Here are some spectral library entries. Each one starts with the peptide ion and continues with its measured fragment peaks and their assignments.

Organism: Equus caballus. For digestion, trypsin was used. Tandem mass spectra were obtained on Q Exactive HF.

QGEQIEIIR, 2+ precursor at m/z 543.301
130.087(42)
136.076(97)
143.118(11)
147.113(21)
158.093(10) "a(2)"
168.077(32) "b(2)-H2O"
169.061(15) "b(2)-NH3"
175.120(100) "y(1)"
191.118(10)
197.491(41)
197.504(26)
197.513(13)
199.181(66) "int II-CO"
215.139(18) "int IE-CO"
227.104(15)
227.176(19) "int II"
240.098(12)
243.134(10) "int IE"
271.177(14) "y(2)-NH3"
288.203(19) "y(2)"
295.293(9)
298.104(18) "b(3)-NH3"
303.759(36)
315.131(18) "b(3)"
343.174(8)
356.147(37)
401.288(38) "y(3)"
425.640(9)
426.161(14) "b(4)-NH3"
515.977(9)
530.330(69) "y(4)"
643.413(54) "y(5)"
670.318(14)
744.377(18)
754.447(11) "y(6)-NH3"
771.473(17) "y(6)"
883.557(11)
900.513(14) "y(7)"
957.542(16) "y(8)"
Assignment confidence: very high, 99%

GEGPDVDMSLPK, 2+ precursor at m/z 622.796
130.086(26) "y(1)-NH3"
136.076(21)
141.066(20)
147.100(5)
147.113(23) "y(1)"
155.082(18) "int GP"
159.077(28) "a(2)"
165.147(3)
173.129(4) "int SL-CO"
175.119(19)
185.092(8) "int PD-CO"
187.072(26) "b(2)"
187.144(7)
197.128(6)
199.108(22)
201.124(4) "int SL"
213.087(30) "int PD"
215.139(5)
226.155(7) "y(2)-H2O"
227.102(24)
244.093(5) "b(3)"
244.166(100) "y(2)"
247.074(5) "int DM"
270.109(31) "int GPD"
294.181(6)
303.755(32)
308.162(4)
316.096(8)
341.146(9) "b(4)"
341.183(6)
357.249(6) "y(3)"
427.183(8) "int PDVD"
444.281(7) "y(4)"
512.256(8)
575.323(7) "y(5)"
639.572(4)
653.109(4)
677.333(6)
690.350(37) "y(6)"
708.374(5)
789.415(21) "y(7)"
805.426(39)
866.760(4)
904.443(21) "y(8)"
919.470(6)
1058.501(5)
1076.567(4)
Assignment confidence: very high, 99%

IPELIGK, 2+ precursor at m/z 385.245
130.087(12) "y(1)-NH3"
130.106(13)
136.076(94)
143.118(63)
147.113(45) "y(1)"
175.120(88)
175.535(10)
186.123(11) "y(2)-H2O"
187.144(12)
193.097(12)
197.428(79)
199.109(18)
199.181(61)
204.135(56) "y(2)"
212.103(14)
215.139(14)
216.394(12)
227.103(64)
237.124(37)
265.120(15)
299.025(11)
303.754(35)
305.632(12)
317.219(24) "y(3)"
340.187(100) "b(3)"
354.107(9)
370.173(11)
375.199(14)
378.289(10)
380.361(11)
416.302(10)
430.303(39) "y(4)"
453.272(10) "b(4)"
484.286(13)
496.341(10)
501.314(42)
543.288(66)
559.254(10)
559.346(37) "y(5)"
598.366(19)
599.378(13)
644.409(15)
656.393(46) "y(6)"
774.459(17)
Assignment confidence: high, 95%